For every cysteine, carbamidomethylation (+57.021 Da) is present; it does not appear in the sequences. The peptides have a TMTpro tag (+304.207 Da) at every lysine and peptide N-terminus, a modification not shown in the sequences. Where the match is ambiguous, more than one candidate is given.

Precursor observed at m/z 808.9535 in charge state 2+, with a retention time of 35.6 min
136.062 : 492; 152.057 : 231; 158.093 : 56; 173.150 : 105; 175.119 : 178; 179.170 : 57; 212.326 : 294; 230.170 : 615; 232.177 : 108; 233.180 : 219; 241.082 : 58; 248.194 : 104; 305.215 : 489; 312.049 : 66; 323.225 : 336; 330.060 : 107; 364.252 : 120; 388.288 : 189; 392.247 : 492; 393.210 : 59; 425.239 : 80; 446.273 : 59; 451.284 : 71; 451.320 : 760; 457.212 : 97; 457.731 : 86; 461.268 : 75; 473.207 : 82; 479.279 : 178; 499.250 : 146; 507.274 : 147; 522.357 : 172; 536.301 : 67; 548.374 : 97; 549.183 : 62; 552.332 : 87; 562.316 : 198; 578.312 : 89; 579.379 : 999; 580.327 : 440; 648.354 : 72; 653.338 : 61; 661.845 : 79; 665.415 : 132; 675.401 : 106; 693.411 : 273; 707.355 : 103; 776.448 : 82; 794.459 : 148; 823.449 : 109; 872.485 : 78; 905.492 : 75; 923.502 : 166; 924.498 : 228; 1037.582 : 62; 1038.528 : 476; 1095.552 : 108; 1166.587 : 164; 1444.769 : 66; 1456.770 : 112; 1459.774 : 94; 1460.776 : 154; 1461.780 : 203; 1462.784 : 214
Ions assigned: y3 = 579.379, y1 = 451.320, b1 = 392.247, intact tag = 305.215, b7 = 1038.528, b3 = 580.327, b4 = 693.411, y6 = 924.498, b3-H2O = 562.316, b2 = 479.279, y2 = 522.357, b9 = 1166.587, b5 = 794.459, a4 = 665.415, a1 = 364.252, y5 = 823.449, b8 = 1095.552, b4-H2O = 675.401, a3 = 552.332, b5-H2O = 776.448, b2-H2O = 461.268, a2 = 451.284, y7 = 1037.582
Matches: {"SSTLTDEGAK": 0.55, "SSTLTEDGAK": 0.45}
The peaks leave doubt about the order of one residue pair.
Observed mass: 1615.892 Da

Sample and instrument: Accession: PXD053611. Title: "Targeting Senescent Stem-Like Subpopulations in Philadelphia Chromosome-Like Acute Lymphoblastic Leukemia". The sample under study is from Mus musculus. Cells were lysed, digested, desalted and labelled with TMT16, then pooled. The pool was separated by high-pH HPLC into 40 fractions concatenated to 20. Phosphopeptides were enriched with TiO2 and analysed on a Q Exactive HF. The sample: run type: fraction series; material: leukemia cells from xenograft; health: CRLF2-rearranged Ph-like B-cell acute lymphoblastic leukemia; treatment: ruxolitinib in vivo; extract: TiO2 phosphopeptide enrichment; mixed channels: ruxolitinib 0, 3, 7, 28, 56 days in two xenograft models; fraction: 19. The digest was prepared with trypsin. Instrument: Q Exactive HF, HCD.